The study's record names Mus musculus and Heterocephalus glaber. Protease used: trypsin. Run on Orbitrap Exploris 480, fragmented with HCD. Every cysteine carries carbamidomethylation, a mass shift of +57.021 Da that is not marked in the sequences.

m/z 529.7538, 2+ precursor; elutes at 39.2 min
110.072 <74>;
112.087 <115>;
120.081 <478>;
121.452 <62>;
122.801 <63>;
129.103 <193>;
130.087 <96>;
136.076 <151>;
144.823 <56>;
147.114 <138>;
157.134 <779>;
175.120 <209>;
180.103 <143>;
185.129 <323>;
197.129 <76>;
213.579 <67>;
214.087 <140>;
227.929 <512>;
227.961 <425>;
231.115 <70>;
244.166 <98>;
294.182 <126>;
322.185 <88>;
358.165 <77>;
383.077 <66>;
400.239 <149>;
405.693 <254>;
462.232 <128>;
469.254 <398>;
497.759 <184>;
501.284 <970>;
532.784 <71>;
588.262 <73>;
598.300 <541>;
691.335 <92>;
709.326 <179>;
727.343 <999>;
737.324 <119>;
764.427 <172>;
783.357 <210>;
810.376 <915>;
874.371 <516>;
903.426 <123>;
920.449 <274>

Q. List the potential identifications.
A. ALM[Oxidation]EEFFR
Assignment confidence: 99%

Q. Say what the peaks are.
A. y1 = 175.120, y2 = 322.185, y3 = 469.254, y4 = 598.300, y5 = 727.343, y6 = 874.371, b2 = 185.129, b6 = 737.324, y5-H2O = 709.326, y6-CH4SO = 810.376, a2 = 157.134, imm. R-NH3 = 112.087, imm. F = 120.081

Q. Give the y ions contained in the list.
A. y1, y2, y3, y4, y5 and y6.